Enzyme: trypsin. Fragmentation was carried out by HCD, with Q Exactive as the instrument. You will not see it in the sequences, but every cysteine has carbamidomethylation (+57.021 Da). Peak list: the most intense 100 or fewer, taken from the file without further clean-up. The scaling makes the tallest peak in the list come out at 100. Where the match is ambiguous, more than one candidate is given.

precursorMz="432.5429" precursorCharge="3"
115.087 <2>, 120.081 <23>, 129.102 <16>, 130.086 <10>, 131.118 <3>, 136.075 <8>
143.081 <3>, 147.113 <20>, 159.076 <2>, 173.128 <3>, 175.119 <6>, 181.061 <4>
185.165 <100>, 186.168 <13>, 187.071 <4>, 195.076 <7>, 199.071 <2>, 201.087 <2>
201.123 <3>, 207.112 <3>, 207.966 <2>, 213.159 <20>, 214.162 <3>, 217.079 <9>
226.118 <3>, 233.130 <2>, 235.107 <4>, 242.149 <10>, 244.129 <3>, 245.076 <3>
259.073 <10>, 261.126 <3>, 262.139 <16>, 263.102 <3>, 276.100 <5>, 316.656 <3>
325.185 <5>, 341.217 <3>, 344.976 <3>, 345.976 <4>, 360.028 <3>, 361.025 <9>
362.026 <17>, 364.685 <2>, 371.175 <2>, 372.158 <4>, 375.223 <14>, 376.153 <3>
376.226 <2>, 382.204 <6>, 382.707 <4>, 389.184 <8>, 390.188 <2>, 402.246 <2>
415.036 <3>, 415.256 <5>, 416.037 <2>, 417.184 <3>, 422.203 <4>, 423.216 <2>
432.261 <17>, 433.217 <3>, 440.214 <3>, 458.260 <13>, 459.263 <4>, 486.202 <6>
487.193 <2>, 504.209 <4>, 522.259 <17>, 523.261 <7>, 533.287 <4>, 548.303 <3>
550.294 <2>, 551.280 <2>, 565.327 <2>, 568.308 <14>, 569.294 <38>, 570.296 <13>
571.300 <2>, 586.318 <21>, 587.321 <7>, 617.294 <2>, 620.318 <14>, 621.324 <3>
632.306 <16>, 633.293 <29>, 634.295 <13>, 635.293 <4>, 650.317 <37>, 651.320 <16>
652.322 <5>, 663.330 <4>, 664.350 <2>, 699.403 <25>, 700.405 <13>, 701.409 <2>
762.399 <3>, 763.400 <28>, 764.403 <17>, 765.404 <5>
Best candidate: FDAAEVDSDAKK (probable, 90%)
Formula: C55H86N14O22 | Precursor error: +2.1 ppm | Bond coverage: 5 of 11 | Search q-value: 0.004 | Precursor neutral mass: 1294.607 Da
Peak annotations: b6 at 633.293, imm F at 120.081, y1 at 147.113, y1-H2O at 129.102, b6 iso1 at 634.295, y1-NH3 at 130.086, y6 at 663.330, a2 at 235.107, b6 iso2 at 635.293, y5 at 548.303, y7 at 762.399, b2 at 263.102